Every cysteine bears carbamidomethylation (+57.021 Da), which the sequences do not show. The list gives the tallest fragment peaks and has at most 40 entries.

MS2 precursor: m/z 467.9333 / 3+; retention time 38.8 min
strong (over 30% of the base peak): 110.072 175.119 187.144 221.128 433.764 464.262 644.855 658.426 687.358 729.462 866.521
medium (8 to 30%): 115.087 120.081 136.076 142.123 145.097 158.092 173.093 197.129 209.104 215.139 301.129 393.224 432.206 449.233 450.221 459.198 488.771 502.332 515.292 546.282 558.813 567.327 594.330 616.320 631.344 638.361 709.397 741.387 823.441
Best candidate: ITASYHAGVLTLR (prob. 0.99)
Formula: C63H104N18O18 | Explained intensity: 64% | Backbone bonds with an ion: 9 of 12 | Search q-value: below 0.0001 | Observed mass: 1400.778 Da | Order not shown by the fragments: G8-V9, L10-L12
Assigned peaks: imm. H (110.07) | imm. Y (136.08) | int(TA-CO) (145.10) | y1-NH3 (158.09) | int(TA) (173.09) | y1 (175.12) | a2 (187.14) | b2-H2O (197.13) | int(HA) (209.10) | b2 (215.14) | int(YH) (301.13) | y8 2+ (433.76) | int(ASYH) (459.20) | y4 (502.33) | y9 2+ (515.29) | y10 2+ (558.81) | y11 2+ (594.33) | y12 2+ (644.86) | y6 (658.43) | y7 (729.46) | y8 (866.52)

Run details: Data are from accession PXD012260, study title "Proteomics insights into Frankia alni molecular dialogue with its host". The sample was taken from Frankia alni ACN14a. Sample details: strain: ACN14a. Protease for the digest: trypsin. The instrument in this experiment was Q Exactive.